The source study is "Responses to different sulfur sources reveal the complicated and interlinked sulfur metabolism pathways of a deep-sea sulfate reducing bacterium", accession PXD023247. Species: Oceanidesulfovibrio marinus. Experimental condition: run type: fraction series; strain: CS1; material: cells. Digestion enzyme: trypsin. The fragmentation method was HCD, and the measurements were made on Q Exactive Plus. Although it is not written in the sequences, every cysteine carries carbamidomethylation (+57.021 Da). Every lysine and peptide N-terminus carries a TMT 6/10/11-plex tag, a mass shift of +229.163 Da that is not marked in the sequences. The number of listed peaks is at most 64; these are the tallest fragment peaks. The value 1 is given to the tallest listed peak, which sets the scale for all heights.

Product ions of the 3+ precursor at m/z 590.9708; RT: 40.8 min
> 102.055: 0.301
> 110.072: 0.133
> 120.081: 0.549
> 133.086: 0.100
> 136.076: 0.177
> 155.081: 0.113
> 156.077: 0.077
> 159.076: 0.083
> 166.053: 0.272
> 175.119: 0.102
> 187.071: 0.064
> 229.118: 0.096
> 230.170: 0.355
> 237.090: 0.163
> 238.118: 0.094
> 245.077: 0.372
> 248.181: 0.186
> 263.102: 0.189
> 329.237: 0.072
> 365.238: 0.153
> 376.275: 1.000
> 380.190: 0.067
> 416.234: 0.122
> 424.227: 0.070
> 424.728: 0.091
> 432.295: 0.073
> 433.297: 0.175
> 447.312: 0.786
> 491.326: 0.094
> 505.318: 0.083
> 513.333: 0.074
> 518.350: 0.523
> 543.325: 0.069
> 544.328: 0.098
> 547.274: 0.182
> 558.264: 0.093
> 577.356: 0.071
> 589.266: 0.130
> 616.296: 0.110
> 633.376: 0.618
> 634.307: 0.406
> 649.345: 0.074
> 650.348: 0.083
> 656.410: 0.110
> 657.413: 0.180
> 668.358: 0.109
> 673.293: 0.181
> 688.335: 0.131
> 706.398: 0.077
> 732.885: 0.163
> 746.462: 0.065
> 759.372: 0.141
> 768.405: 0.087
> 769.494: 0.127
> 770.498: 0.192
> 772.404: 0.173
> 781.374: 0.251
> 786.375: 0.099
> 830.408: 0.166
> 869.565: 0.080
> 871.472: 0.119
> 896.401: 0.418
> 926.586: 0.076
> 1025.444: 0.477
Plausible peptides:
- ADMSFDELDAAK, 99%
Chemical formula: C71[13C]8H125N15[15N]2O26S | Calculated mass: 1769.8911 Da | Mass error: -0.3 ppm | Explained intensity: 57% | Bonds covered: 10 of 11 | Protein match: Protease (DQK91_14170, A0A6P1ZHW7) | Position in protein: 57-68 | Residues the ladder does not order: A1-D2
Fragment annotation: {"102.055": "immonium E", "120.081": "immonium F", "159.076": "DA-CO internal", "187.071": "DA internal", "229.118": "LD internal", "230.170": "tag ion", "245.077": "DE internal", "263.102": "FD internal", "376.275": "y1", "416.234": "b2", "447.312": "y2", "518.350": "y3", "547.274": "b3", "616.296": "b4-H2O", "633.376": "y4", "634.307": "b4", "746.462": "y5", "781.374": "b5", "896.401": "b6", "1025.444": "b7"}